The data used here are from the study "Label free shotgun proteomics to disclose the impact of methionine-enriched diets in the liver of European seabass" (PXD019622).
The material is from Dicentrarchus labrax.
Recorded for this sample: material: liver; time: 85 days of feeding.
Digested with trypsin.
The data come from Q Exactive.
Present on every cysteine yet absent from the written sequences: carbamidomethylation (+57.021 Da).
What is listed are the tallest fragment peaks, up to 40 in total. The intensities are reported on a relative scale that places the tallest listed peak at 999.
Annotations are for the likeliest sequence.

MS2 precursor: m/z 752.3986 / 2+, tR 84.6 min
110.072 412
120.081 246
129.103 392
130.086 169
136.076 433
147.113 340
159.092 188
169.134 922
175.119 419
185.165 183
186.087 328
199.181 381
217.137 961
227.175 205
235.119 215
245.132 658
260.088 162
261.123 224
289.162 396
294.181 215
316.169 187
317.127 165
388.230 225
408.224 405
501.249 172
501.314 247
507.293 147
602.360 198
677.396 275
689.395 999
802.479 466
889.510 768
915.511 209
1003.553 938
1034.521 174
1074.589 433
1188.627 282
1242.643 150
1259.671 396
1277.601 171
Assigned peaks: 120.081 [F immonium] | 129.103 [y1-H2O] | 130.086 [y1-NH3] | 147.113 [y1] | 199.181 [a2] | 227.175 [b2] | 294.181 [y2] | 408.224 [y3] | 507.293 [y4] | 677.396 [y6] | 1034.521 [y9] | 1277.601 [y11]
Best candidate: LLDQNQDGLVNFK
Confidence: 90%
Close rivals: n/a
Molecular formula: C66H106N18O22
Calculated monoisotopic mass: 1502.7729 Da
Mass error: +6.5 ppm
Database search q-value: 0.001
Precursor neutral mass: 1502.783 Da
Order not shown by the fragments: D3-Q4, N5-D7, G8-L9
Probably mixed in: LMANANSLSTLVNR [z=2] - 175.119 [y1] | 245.132 [b2] | 289.162 [y2] | 316.169 [b3] | 388.230 [y3] | 501.249 [b5] | 501.314 [y4] | 602.360 [y5] | 689.395 [y6] | 802.479 [y7] | 889.510 [y8] | 1003.553 [y9] | 1074.589 [y10] | 1188.627 [y11] | 1259.671 [y12]